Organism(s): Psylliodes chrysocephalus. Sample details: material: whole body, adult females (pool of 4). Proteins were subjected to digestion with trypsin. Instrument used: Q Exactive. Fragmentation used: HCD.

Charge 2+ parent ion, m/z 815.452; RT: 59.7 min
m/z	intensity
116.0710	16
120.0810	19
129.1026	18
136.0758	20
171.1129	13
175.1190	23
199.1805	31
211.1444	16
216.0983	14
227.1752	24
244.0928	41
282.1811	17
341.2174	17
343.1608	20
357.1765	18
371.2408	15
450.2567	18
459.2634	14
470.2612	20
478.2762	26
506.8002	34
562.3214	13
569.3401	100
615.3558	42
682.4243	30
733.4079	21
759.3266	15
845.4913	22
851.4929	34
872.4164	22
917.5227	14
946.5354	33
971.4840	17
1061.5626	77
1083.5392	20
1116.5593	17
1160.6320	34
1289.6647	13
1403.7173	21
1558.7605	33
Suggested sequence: LLNEVDTYIPTPVR (prob. 90%)
Modified residues: none; Formula: C74H120N18O23; Monoisotopic mass: 1628.8774 Da; Protein: Elongation factor Tu (PSYICH_LOCUS1584, A0A9P0G7E2); Taxon: Psylliodes chrysocephalus; Order not fixed by the main ion series: V5-D6, I9-T11, P12-V13
Annotated peaks: 175.1190 [y1], 371.2408 [y3], 682.4243 [y6], 845.4913 [y7], 946.5354 [y8], 1160.6320 [y10], 1289.6647 [y11], 1403.7173 [y12], 227.1752 [b2], 341.2174 [b3], 470.2612 [b4], 199.1805 [a2], 211.1444 [internal IP], 216.0983 [internal NE-28], 244.0928 [internal NE], 343.1608 [internal NEV], 357.1765 [internal LNE], 136.0758 [Imm-Y]